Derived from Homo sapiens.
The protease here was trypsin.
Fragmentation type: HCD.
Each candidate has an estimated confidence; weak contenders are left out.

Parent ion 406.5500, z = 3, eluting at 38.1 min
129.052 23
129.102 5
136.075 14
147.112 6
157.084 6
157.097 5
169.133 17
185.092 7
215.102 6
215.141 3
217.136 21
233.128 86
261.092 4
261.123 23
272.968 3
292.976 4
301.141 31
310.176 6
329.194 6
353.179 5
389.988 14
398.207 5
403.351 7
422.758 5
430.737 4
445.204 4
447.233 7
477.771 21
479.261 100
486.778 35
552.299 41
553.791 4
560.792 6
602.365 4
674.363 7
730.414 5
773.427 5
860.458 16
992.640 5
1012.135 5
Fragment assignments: 147.112 = y1+ +K | 310.176 = y2+ +Y | 447.233 = y3+ +H | 674.363 = y5+ +NI | 773.427 = y6+ +V | 860.458 = y7+ +S | 430.737 = y7++ | 479.261 = y8++ +P | 560.792 = y9++ +Y | 261.123 = b2+ +PY | 445.204 = b4+ +PS | 129.102 = y1-H2O+ | 233.128 = a2+ | 157.097 = internal-PS-CO | 185.092 = internal-PS | 136.075 = imm Y
Shortlist: {"PYPSVNIHYK": "fairly high"}
Mass error: +3.4 ppm
Explained intensity: 52%
Cleavages seen: 8 of 9
Protein match: C-Jun-amino-terminal kinase-interacting protein 3 (MAPK8IP3, Q9UPT6)
Residues: 592-601
Measured neutral mass: 1216.628 Da
Order not shown by the fragments: N6-I7